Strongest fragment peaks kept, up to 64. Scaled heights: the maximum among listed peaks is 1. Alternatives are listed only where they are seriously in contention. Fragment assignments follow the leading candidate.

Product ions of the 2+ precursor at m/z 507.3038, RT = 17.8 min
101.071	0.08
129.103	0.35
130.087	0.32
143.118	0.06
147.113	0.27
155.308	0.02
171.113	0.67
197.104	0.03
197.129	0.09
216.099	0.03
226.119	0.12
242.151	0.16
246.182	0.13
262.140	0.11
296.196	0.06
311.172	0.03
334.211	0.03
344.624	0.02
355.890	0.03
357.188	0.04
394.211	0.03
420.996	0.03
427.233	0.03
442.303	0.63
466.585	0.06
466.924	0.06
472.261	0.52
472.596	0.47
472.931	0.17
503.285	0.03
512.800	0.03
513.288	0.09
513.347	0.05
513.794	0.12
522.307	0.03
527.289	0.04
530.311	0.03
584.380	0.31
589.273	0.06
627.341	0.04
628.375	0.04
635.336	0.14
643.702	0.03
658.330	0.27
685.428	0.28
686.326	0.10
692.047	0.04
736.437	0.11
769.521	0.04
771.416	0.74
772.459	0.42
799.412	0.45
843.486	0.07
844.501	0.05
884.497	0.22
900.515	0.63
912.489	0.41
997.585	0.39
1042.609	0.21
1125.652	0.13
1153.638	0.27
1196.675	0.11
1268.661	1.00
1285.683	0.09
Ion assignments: [(129.103, "y1-H2O"), (130.087, "y1-NH3"), (143.118, "a2"), (147.113, "y1"), (171.113, "b2"), (216.099, "int(GAS)"), (242.151, "b3"), (246.182, "y2"), (296.196, "int(PVV)"), (311.172, "b4-H2O"), (334.211, "y7-H2O 2+"), (442.303, "y4"), (513.347, "y5"), (584.380, "y6"), (685.428, "y7"), (772.459, "y8"), (843.486, "y9"), (900.515, "y10")]
ID: IGASTAAPVVK
Match confidence: 0.99
Formula: C45H80N12O14 | Monoisotopic mass: 1012.5917 Da | Explained intensity: 38% | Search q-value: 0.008 | Protein match: Cellulose binding domain containing protein (ACA1_160160, L8HBQ6) | Location: 266-276 | Taxon: Acanthamoeba castellanii | Measured neutral mass: 1012.593 Da | Order not fixed by the main ion series: P8-V9

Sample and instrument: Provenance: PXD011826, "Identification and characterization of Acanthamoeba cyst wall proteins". This sample is of Acanthamoeba castellanii str. Neff origin. The protein sample was treated with trypsin for digestion.